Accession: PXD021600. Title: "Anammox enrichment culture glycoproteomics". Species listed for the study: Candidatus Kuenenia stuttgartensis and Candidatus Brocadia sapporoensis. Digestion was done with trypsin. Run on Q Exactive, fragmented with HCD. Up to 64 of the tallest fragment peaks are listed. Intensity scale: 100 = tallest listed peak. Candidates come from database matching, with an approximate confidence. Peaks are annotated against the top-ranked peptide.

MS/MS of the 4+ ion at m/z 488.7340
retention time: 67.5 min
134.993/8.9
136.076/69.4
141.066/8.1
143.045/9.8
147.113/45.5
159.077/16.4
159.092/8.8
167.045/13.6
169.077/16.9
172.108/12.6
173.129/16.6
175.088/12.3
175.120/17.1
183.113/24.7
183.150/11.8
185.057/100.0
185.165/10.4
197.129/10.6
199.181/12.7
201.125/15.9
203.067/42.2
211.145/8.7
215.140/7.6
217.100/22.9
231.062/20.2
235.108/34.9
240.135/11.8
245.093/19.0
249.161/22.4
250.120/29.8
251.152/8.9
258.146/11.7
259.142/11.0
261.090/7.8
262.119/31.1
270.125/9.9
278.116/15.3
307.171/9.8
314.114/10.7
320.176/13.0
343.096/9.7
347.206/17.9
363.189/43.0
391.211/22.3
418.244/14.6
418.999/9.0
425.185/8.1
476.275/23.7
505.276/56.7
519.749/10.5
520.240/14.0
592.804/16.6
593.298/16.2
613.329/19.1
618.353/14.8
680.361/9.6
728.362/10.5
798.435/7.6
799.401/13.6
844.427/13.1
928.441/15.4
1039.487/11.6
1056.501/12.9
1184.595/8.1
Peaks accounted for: y1 at 147.113, y3 at 363.189, y4 at 476.275, y5 at 613.329, y5++ at 307.171, y6 at 728.362, y7 at 799.401, y8 at 928.441, y9 at 1056.501, y10 at 1184.595, y10++ at 592.804, b2 at 231.062, y2-H2O at 258.146, y9-H2O++ at 519.749, y9-NH3++ at 520.240, a2 at 203.067, int(FNY) at 425.185, immonium Y at 136.076
Match: DDFNYIKQEADHISEK
Probability: 99%
Mods: none
Molecular formula: C85H126N22O31
Calculated mass: 1950.8959 Da
Precursor mass error: +5.6 ppm
Share of listed intensity explained: 33%
Bonds covered: 10 of 15
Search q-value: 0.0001
Order taken from the database: F3-I6, S14-E15